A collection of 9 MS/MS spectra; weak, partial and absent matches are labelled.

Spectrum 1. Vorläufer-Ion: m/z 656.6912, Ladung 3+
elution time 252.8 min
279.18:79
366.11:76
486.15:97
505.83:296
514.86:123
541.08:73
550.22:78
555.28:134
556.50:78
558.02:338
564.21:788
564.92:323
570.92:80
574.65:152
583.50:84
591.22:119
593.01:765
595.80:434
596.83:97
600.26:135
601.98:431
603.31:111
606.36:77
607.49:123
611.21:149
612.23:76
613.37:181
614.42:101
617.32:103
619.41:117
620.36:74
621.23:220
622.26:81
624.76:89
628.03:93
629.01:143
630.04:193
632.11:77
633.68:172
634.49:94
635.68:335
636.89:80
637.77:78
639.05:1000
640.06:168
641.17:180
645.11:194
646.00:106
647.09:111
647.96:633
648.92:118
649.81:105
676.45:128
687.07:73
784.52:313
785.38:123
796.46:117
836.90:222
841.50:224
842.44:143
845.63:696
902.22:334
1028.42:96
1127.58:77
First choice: [+229.1629]-GYYEQTGVGPLPVVLF
Estimated probability: 90%
Modifications: a TMT 6/10/11-plex tag on the N-terminus
Intensity explained: 32%
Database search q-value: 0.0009
Residues the ladder does not order: G1-Y3, E4-G7, P10-V14
Fragment annotation: y2 279.18, y7 784.52, y8 841.50, b3 613.37, b7 1028.42, b8 1127.58, b8++ 564.21, b9++ 593.01, b14++ 845.63, b15++ 902.22, y11-H2O++ 541.08, b8-H2O++ 555.28, y7 13C 785.38, y8 13C 842.44

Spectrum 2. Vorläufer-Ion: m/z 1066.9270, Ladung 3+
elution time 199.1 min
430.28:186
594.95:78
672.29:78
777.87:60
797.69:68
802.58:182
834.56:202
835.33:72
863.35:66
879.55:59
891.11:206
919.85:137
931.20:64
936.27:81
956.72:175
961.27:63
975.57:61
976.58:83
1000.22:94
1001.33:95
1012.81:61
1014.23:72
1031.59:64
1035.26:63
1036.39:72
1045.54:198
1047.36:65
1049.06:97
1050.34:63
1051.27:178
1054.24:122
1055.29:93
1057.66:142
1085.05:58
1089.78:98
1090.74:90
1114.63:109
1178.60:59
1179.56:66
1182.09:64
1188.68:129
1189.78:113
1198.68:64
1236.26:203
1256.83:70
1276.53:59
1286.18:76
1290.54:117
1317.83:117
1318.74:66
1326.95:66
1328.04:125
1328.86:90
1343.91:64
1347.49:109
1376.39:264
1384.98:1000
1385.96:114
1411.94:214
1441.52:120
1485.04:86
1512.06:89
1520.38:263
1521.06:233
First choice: [+229.1629]-SIPTVNENLENYYLEVN[+0.9840]K[+229.1629]LEK[+229.1629] at M+1
Estimated probability: 35%
Next best: [+229.1629]-SIPTVNENLEN[+0.9840]YYLEVNK[+229.1629]LEK[+229.1629] at M+1, probability 30%; [+229.1629]-SIPTVNEN[+0.9840]LENYYLEVNK[+229.1629]LEK[+229.1629] at M+1, probability 10%; [+229.1629]-SIPTVN[+0.9840]ENLENYYLEVNK[+229.1629]LEK[+229.1629] at M+1, probability 10%
Fragment annotation (best match): y4 975.57, y10++ 879.55, y12++ 1001.33, y13++ 1057.66, y14++ 1114.63, y16++ 1236.26, y19++ 1384.98, y20++ 1441.52, y20+++ 961.27, b2 430.28, b12++ 802.58, b18++ 1290.54, b19++ 1347.49, b20++ 1411.94, b16-H2O++ 1045.54

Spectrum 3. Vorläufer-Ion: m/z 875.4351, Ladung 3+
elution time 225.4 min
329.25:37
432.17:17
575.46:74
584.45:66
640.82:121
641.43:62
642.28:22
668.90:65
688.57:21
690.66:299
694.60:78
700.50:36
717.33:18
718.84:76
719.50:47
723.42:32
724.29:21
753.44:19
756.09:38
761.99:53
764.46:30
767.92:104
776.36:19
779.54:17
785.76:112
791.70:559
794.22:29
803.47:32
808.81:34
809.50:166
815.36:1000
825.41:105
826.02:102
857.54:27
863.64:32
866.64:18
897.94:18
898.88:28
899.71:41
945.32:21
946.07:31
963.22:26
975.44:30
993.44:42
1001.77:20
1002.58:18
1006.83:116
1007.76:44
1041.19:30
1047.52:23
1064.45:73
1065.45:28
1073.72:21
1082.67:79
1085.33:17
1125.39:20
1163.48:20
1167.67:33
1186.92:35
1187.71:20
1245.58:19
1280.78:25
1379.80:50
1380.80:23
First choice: [+229.1629]-VPPETIDSVIVGNVM[+15.9949]QSSSDAAY
Estimated probability: 90%
Modifications: a TMT 6/10/11-plex tag on the N-terminus and oxidation on M15
Intensity explained: 54%
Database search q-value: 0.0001
Residues the ladder does not order: P2-T5, I6-V9, G12-V14, M15-Q16, S18-A21
Fragment annotation: y9 975.44, y12 1245.58, b1 329.25, b5 753.44, b9 1167.67, b10 1280.78, b10++ 640.82, b11 1379.80, b11++ 690.66, b14++ 825.41, b16++ 963.22, b17++ 1006.83, b21+++ 791.70, b22+++ 815.36, b11 13C 1380.80

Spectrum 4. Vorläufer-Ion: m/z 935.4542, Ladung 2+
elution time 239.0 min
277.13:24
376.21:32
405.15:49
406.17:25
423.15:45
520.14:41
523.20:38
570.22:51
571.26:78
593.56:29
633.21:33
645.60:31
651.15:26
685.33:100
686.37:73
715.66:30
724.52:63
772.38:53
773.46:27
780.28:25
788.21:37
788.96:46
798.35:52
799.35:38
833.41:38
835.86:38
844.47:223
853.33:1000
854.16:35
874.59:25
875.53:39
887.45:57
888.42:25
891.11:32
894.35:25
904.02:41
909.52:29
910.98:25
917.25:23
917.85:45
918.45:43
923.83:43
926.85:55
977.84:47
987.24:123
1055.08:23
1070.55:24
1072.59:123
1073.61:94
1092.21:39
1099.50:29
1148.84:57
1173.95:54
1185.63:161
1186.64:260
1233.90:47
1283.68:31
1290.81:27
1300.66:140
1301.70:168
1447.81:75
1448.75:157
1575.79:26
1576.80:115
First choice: [+229.1629]-LDLNSDGQLDFQEF
Estimated probability: 98%
Modifications: a TMT 6/10/11-plex tag on the N-terminus
Intensity explained: 26%
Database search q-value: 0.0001
Residues the ladder does not order: L1-L3, N4-S5, G7-Q8, E13-F14
Fragment annotation: y3 423.15, y4 570.22, y6 798.35, b3 571.26, b5 772.38, b6 887.45, b8 1072.59, b9 1185.63, b10 1300.66, b11 1447.81, b12 1575.79, y2-H2O 277.13, y3-H2O 405.15, y6-H2O 780.28, b10-NH3 1283.68, y5 or b4 685.33, b5 13C 773.46, b6 13C 888.42, b8 13C 1073.61

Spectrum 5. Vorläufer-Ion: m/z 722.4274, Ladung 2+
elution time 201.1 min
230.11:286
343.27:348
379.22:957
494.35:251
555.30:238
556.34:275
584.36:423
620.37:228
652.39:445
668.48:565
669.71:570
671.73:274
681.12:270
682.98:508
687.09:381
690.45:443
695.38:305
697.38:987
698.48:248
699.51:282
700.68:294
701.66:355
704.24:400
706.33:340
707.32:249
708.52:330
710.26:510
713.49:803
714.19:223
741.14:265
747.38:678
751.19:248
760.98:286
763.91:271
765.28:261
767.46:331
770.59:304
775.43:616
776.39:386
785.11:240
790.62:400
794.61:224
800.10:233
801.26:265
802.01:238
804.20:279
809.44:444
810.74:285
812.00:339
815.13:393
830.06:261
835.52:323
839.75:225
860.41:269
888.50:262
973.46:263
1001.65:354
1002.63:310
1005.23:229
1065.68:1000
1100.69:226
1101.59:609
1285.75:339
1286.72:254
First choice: [+229.1629]-LQLIPGVN[+0.9840]GFR
Estimated probability: 99%
Modifications: a TMT 6/10/11-plex tag on the N-terminus and deamidation on N8
Intensity explained: 31%
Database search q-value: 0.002
Residues the ladder does not order: G6-V7, G9-R11
Fragment annotation: y3 379.22, y4 494.35, y7 747.38, y8 860.41, y9 973.46, y10 1101.59, b1 343.27, b3 584.36, b4 697.38, b5 794.61, b8 1065.68, a3 556.34, p-H2O++ 713.49, b4 13C 698.48

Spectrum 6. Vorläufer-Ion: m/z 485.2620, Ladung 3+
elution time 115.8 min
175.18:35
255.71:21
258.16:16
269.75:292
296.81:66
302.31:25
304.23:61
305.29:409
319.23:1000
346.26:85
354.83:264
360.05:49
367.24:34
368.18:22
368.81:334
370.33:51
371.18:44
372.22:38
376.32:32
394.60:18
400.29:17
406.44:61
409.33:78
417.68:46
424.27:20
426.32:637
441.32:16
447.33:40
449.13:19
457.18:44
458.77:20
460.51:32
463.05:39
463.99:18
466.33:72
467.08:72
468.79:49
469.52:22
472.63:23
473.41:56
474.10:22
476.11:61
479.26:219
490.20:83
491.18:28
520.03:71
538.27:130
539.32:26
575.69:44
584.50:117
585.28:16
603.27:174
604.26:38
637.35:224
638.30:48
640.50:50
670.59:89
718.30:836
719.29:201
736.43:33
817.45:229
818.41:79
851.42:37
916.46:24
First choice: [+229.1629]-HGNVVDLWER
Estimated probability: 99%
Modifications: a TMT 6/10/11-plex tag on the N-terminus
Intensity explained: 69%
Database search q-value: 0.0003
Residues the ladder does not order: none
Fragment annotation: y1 175.18, y2 304.23, y3 490.20, y4 603.27, y5 718.30, y6 817.45, y6++ 409.33, y7 916.46, y7++ 458.77, b1 367.24, b2 424.27, b3 538.27, b3++ 269.75, b4 637.35, b4++ 319.23, b5 736.43, b5++ 368.81, b6 851.42, b6++ 426.32, b9++ 640.50, p-H2O+++ 479.26, y3 13C 491.18, b3 13C 539.32, y4 13C 604.26, b4 13C 638.30, y5 13C 719.29, y6 13C 818.41

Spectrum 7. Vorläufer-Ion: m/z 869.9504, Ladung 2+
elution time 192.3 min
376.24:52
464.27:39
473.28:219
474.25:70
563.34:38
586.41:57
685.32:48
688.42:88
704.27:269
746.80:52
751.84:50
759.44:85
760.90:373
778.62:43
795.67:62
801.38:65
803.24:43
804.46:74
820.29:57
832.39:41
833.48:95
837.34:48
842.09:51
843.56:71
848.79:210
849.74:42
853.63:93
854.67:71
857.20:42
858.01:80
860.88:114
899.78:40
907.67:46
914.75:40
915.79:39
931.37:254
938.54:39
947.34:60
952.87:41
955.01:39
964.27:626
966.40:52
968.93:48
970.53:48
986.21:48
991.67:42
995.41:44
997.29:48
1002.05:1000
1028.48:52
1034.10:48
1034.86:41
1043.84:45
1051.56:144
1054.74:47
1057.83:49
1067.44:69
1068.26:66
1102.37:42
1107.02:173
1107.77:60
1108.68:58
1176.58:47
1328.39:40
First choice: [+229.1629]-YAVGSAC[+57.0215]IGGGQGISL
Estimated probability: 85%
Modifications: a TMT 6/10/11-plex tag on the N-terminus and carbamidomethylation on C7
Intensity explained: 10%
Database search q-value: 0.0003
Residues the ladder does not order: Y1-A2, G4-A6, G9-L16
Fragment annotation: y8 688.42, y9 801.38, y13 1176.58, b2 464.27, b3 563.34, b6 778.62, b7 938.54, b8 1051.56, p-H2O++ 860.88

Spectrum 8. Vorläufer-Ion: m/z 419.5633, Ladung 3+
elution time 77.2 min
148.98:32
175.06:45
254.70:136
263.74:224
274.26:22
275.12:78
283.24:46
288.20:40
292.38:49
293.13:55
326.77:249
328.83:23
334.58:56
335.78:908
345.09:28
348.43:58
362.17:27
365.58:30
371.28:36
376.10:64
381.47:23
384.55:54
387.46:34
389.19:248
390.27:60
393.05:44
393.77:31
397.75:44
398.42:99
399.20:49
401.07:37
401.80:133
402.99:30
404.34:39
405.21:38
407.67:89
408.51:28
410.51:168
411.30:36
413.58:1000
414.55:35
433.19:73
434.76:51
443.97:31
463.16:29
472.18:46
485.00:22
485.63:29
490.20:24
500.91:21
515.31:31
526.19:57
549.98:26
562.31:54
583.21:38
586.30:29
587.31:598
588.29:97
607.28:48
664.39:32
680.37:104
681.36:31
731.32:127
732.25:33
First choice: [+229.1629]-LEDSGHTLR
Estimated probability: 99%
Modifications: a TMT 6/10/11-plex tag on the N-terminus
Intensity explained: 63%
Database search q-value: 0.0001
Residues the ladder does not order: L1-E2
Fragment annotation: y1 175.06, y2 288.20, y3 389.19, y4 526.19, y4++ 263.74, y5 583.21, y6++ 335.78, b2 472.18, b3 587.31, b5 731.32, y4-H2O++ 254.70, y6-H2O++ 326.77, p-H2O+++ 413.58, y3 13C 390.27, b3 13C 588.29, b5 13C 732.25

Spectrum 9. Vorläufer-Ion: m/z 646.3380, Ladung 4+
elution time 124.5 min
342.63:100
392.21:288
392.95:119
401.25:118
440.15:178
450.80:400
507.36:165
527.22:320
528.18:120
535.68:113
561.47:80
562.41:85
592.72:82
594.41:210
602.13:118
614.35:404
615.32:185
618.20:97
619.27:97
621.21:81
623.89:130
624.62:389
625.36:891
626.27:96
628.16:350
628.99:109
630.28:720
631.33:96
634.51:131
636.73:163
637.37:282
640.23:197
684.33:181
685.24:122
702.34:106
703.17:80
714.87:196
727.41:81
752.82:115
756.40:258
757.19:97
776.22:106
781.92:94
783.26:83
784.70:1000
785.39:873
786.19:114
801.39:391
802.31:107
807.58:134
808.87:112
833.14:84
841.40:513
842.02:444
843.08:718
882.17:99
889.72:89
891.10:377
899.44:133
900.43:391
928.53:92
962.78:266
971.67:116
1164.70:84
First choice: [+229.1629]-NGTISVVLGGDHSM[+15.9949]AIGSISGHAR at M+1
Estimated probability: 99%
Modifications: a TMT 6/10/11-plex tag on the N-terminus and oxidation on M14
Intensity explained: 40%
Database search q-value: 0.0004
Residues the ladder does not order: N1-G2, T3-S5, G10-M14, G21-R24
Fragment annotation: y4 440.15, y5 527.22, y6 640.23, y7 727.41, y15++ 756.40, y16++ 784.70, y17++ 841.40, y18++ 891.10, b2 401.25, b5 702.34, b6 801.39, b7 900.43, b7++ 450.80, b14++ 807.58, b15++ 843.08, b16++ 899.44, b18++ 971.67, b5-H2O 684.33, y5 13C 528.18, b6 13C 802.31

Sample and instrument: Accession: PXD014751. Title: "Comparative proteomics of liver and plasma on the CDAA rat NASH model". organism=Rattus norvegicus. Sample conditions: strain: Han Wistar (RjHan:WI); time: 12 weeks on diet; diet: CDAA and CSAA animals mixed in one TMT plex. Proteolytic enzyme: trypsin. For these measurements the instrument was Orbitrap Fusion Lumos and fragmentation was done by CID. Fragment masses are of low resolution, good to about 0.5 m/z.